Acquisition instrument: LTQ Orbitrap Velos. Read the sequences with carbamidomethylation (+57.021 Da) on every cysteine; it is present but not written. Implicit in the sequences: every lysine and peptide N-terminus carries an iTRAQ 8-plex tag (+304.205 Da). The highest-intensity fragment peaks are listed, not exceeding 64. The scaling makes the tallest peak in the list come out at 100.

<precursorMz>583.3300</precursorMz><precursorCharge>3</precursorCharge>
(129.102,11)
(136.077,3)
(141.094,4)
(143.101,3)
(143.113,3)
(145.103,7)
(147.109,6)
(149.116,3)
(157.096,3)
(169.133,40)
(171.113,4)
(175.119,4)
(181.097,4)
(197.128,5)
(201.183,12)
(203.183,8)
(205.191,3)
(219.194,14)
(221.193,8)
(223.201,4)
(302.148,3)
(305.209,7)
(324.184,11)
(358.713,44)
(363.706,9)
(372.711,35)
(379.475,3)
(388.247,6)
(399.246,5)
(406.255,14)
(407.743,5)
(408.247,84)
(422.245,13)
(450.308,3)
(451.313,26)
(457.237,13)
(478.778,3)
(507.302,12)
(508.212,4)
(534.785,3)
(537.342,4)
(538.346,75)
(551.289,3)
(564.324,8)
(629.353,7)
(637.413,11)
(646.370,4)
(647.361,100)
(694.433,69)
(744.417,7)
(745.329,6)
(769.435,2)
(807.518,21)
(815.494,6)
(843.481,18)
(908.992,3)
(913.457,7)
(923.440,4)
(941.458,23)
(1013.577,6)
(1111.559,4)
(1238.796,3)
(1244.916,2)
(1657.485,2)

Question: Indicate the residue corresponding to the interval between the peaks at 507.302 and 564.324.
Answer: With a residue mass of 57.021, glycine (G) matches the gap of 57.022.

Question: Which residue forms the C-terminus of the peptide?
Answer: Lysine, symbol K.

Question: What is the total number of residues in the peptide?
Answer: 11 residues in total.

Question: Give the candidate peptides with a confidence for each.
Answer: TTGT(+79.97)PVLGVSK - 99%

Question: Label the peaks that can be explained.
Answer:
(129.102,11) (int GV-CO)
(136.077,3) (n/a)
(141.094,4) (n/a)
(143.101,3) (n/a)
(143.113,3) (int LG-CO)
(145.103,7) (n/a)
(147.109,6) (n/a)
(149.116,3) (n/a)
(157.096,3) (int GV)
(169.133,40) (int PV-CO)
(171.113,4) (int LG)
(175.119,4) (n/a)
(181.097,4) (n/a)
(197.128,5) (int PV)
(201.183,12) (n/a)
(203.183,8) (n/a)
(205.191,3) (n/a)
(219.194,14) (n/a)
(221.193,8) (n/a)
(223.201,4) (n/a)
(302.148,3) (n/a)
(305.209,7) (whole tag)
(324.184,11) (n/a)
(358.713,44) (n/a)
(363.706,9) (n/a)
(372.711,35) (n/a)
(379.475,3) (n/a)
(388.247,6) (n/a)
(399.246,5) (n/a)
(406.255,14) (b(1))
(407.743,5) (n/a)
(408.247,84) (n/a)
(422.245,13) (n/a)
(450.308,3) (n/a)
(451.313,26) (y(1))
(457.237,13) (n/a)
(478.778,3) (n/a)
(507.302,12) (b(2))
(508.212,4) (n/a)
(534.785,3) (n/a)
(537.342,4) (n/a)
(538.346,75) (y(2))
(551.289,3) (n/a)
(564.324,8) (b(3))
(629.353,7) (n/a)
(637.413,11) (y(3))
(646.370,4) (n/a)
(647.361,100) (b(4)-H3PO4)
(694.433,69) (y(4))
(744.417,7) (b(5)-H3PO4)
(745.329,6) (b(4))
(769.435,2) (n/a)
(807.518,21) (y(5))
(815.494,6) (n/a)
(843.481,18) (b(6)-H3PO4)
(908.992,3) (n/a)
(913.457,7) (a(6))
(923.440,4) (b(6)-H2O)
(941.458,23) (b(6))
(1013.577,6) (b(8)-H3PO4)
(1111.559,4) (b(8))
(1238.796,3) (n/a)
(1244.916,2) (n/a)
(1657.485,2) (n/a)

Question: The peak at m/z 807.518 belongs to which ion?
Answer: What appears at m/z 807.518 is y(5), namely the last 5 residues (LGVSK), charge 1+.

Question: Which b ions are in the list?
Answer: b1, b2, b3, b4, b6 and b8.